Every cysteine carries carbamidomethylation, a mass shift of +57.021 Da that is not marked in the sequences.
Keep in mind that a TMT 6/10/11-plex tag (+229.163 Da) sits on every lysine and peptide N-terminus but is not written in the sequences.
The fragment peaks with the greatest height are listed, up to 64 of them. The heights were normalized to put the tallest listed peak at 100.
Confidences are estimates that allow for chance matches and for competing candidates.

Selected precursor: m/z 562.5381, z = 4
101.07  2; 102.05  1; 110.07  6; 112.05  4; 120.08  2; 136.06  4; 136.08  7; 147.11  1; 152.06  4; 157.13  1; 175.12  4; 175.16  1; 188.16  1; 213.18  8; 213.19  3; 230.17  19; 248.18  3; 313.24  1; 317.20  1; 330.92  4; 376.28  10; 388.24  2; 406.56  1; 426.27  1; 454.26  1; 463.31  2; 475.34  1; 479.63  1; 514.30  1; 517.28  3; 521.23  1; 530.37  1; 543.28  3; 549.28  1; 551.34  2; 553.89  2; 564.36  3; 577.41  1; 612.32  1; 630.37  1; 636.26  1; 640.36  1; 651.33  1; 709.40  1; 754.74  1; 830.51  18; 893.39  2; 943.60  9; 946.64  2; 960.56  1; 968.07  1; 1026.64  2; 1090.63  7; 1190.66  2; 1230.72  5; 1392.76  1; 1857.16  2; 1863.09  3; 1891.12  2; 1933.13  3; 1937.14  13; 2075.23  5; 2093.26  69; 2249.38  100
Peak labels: {"175.12": "y1", "521.23": "y3", "636.26": "y4", "893.39": "y7", "830.51": "b4", "943.60": "b5", "1090.63": "b6", "1026.64": "b6-CH4SO", "136.08": "imm. Y", "230.17": "whole tag"}
Proposed peptide: KGADIM[Oxidation]YTGTVDCWR
Confidence: 90%
Modified residues: oxidation on M6; Molecular formula: C92[13C]8H157N23[15N]2O29S2; Precursor error: +0.2 ppm; Intensity explained: 19%; Bond coverage: 7 of 14

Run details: The analysed material came from Homo sapiens. Sample conditions: material: esophageal biopsy; multiplexed: Barrett's esophagus, paired adjacent normal and non-Barrett's control biopsies. The peptides come from proteins digested with trypsin. The peptides were measured on Q Exactive HF-X. The peak lists were processed by MaxQuant, which moves fragments of known charge to their 1+ m/z.